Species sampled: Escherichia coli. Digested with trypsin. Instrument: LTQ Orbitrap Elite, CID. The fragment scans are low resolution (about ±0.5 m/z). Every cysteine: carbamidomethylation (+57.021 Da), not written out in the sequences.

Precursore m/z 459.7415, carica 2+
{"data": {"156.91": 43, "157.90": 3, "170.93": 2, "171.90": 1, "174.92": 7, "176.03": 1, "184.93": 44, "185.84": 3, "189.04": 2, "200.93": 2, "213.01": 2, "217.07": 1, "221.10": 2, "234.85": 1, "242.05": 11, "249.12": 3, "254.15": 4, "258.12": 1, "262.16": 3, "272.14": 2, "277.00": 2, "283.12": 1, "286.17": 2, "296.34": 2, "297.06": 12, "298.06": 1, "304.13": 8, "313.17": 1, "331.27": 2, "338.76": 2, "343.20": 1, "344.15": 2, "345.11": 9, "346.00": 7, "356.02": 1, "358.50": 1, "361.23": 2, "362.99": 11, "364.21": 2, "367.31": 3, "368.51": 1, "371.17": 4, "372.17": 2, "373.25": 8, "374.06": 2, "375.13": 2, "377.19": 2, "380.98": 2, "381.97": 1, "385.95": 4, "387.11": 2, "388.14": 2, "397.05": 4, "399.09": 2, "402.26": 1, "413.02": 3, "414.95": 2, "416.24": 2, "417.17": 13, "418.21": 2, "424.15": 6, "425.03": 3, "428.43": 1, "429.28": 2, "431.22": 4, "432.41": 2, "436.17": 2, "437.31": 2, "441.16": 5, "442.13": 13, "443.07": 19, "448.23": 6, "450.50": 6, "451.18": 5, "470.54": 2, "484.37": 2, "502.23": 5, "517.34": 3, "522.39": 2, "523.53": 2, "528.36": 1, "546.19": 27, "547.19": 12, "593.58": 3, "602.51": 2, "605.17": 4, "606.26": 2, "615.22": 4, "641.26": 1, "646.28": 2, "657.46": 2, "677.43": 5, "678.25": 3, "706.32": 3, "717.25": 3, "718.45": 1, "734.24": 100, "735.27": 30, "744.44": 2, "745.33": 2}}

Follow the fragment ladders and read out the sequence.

Given a precursor m/z of 459.7415 and a charge of 2+, the neutral mass equals 917.468 Da.

y ions in order from the C-terminus, measured from water plus a proton (19.018):
y1 174.92: +155.90 = R
y2 304.13: +129.21 = E
y3 417.17: +113.04 = L/I
y4 546.19: +129.02 = E
y6 734.24: +188.05 = maybe G + M, or S + T; order not shown
From the last y ion to the whole peptide (MH+): 184.24 = maybe A + L/I, or P + S; order not shown

b fragments, read from the N-terminus, starting with one proton (1.007):
b2 184.93: +183.92 = maybe A + L/I, or P + S; order not shown
b3 242.05: +57.12 = G
b4 373.25: +131.20 = M
b5 502.23: +128.98 = E
b6 615.22: +112.99 = L/I
Subtracting water and the last b ion from MH+: 285.25 = maybe E + R, or V + W; order not shown

What the steps support is [183.92 Da]GMELER; they leave the rest open. I and L are not distinguished.

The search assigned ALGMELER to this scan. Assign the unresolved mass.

The gap of 183.92 is AL, calculated 184.121.
Whole peptide: calculated 917.464 Da, measured 917.468.

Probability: 0.99
Matched peaks: 156.91 [a_2], 174.92 [y_1], 184.93 [b_2], 242.05 [b_3], 304.13 [y_2], 345.11 [a_4], 373.25 [b_4], 374.06 [b_4 isotope], 417.17 [y_3], 418.21 [y_3 isotope], 502.23 [b_5], 546.19 [y_4], 547.19 [y_4 isotope], 615.22 [b_6], 717.25 [y_6-17], 734.24 [y_6], 735.27 [y_6 isotope]